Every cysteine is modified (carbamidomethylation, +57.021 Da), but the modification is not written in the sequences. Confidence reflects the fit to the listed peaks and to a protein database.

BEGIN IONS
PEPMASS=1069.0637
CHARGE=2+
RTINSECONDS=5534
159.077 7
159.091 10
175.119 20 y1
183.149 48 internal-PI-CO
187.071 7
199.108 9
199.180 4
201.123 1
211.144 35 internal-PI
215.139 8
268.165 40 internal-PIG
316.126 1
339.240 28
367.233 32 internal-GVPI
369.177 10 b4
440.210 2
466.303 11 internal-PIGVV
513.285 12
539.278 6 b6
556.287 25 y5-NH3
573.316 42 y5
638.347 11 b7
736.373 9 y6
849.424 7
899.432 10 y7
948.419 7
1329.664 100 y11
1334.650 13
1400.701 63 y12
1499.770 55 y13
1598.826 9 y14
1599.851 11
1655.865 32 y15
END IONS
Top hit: N(+0.98)GVPIGVVAPSFVYYPPGFR
P(correct): 90%
Modified residues: deamidation on N1
Theoretical neutral mass: 2136.1044 Da
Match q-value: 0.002
Observed mass: 2136.113 Da
Order taken from the database: N1-P4, P10-V13, P16-F19

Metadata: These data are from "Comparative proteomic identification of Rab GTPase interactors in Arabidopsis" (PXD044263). The sample comes from Arabidopsis thaliana. Experimental condition: strain: Col-0; material: roots; treatment: naphthyl acetic acid; dose: 5 µM; time: 3 days after treatment (17 days growth); medium: 0.3x Murashige and Skoog, 1% sucrose, liquid; extract: anti-GFP co-immunoprecipitation of crosslinked microsomes. Proteins were cut into peptides with trypsin. Measurements were performed with Q Exactive as the instrument.